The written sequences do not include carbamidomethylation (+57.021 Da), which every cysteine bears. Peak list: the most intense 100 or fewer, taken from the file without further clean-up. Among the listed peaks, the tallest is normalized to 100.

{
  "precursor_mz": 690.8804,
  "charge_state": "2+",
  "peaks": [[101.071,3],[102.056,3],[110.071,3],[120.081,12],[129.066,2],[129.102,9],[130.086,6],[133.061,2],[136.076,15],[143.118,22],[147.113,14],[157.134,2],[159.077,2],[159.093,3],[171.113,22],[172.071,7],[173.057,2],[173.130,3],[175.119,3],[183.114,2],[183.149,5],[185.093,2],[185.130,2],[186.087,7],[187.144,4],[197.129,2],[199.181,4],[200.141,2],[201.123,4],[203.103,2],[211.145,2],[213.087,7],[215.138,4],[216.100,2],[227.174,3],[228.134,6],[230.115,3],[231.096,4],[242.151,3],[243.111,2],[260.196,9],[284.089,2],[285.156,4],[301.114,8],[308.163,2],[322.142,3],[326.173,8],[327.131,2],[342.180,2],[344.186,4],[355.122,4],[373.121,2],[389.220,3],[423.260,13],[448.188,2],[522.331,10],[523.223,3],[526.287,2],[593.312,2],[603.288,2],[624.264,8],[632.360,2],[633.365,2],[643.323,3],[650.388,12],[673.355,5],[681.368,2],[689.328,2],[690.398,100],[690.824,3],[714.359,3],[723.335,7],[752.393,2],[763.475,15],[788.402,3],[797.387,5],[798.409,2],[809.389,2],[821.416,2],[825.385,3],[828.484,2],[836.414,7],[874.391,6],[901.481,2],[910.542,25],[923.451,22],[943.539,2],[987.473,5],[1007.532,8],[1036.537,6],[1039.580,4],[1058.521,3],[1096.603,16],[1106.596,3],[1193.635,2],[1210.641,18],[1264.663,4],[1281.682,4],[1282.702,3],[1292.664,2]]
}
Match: VANGEFLQVYLK (firm)
Modified residues: none
Molecular formula: C65H101N15O18
Precursor mass error: +1.0 ppm
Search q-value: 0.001
Precursor neutral mass: 1379.746 Da
Ion assignments:
ion	m/z
y1	147.113
y2	260.196
y3	423.260
y4	522.331
y5	650.388
y6	763.475
y7	910.542
y8	1039.580
y9	1096.603
y10	1210.641
y11	1281.682
b2	171.113
b3	285.156
b4	342.180
y1-H2O	129.102
y1-NH3	130.086
y5-NH3	633.365
y11-NH3	1264.663
a2	143.118
NG internal	172.071
AN internal	186.087
QV-CO internal	200.141
QV internal	228.134
LQ internal	242.151
ANG internal	243.111
NGE internal	301.114
FLQ internal	389.220
immonium Q	101.071
immonium E	102.056
immonium F	120.081
immonium Y	136.076

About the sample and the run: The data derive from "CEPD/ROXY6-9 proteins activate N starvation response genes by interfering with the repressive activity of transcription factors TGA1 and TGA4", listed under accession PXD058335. The sample was obtained from Arabidopsis thaliana. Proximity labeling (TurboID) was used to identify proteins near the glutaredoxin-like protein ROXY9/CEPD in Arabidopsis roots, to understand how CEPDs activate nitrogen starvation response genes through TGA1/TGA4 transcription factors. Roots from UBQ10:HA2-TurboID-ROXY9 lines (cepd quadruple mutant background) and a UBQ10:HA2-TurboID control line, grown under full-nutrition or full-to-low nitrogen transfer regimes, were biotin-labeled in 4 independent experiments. Roots labeled with 150 µM biotin for 1 h; streptavidin bead enrichment of biotinylated proteins, SDS-PAGE in-gel trypsin digest, C18 StageTip cleanup; nanoLC-MS/MS on Q Exactive HF, DDA top10 HCD. Peptides were generated by digestion with trypsin. Source instrument: Q Exactive HF. Processing: isotope clusters collapsed and converted to charge 1; other peaks left as measured.